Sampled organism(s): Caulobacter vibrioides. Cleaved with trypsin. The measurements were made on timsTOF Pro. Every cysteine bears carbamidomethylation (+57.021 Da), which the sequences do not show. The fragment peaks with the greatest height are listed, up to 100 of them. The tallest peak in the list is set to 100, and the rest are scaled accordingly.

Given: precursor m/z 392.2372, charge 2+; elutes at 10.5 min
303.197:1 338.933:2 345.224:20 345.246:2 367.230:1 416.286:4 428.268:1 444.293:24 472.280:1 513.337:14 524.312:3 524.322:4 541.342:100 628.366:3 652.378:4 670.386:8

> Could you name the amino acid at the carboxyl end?
Arginine, written R.

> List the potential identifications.
- LEPVVAR 99%

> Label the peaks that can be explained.
y(3)	345.22
y(4)	444.29
y(5)	541.34
y(6)	670.39
y(5)-NH3	524.32
y(6)-H2O	652.38

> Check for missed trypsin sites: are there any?
None.

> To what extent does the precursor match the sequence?
With a calculated m/z of 392.2398, the error comes to -6.6 ppm.

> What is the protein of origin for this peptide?
5-methyltetrahydropteroyltriglutamate--homocysteine methyltransferase (metE, Q9AAW1), residues 326 to 332.

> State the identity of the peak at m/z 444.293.
Identity of m/z 444.293: y(4) - the last 4 residues (VVAR), charge 1+.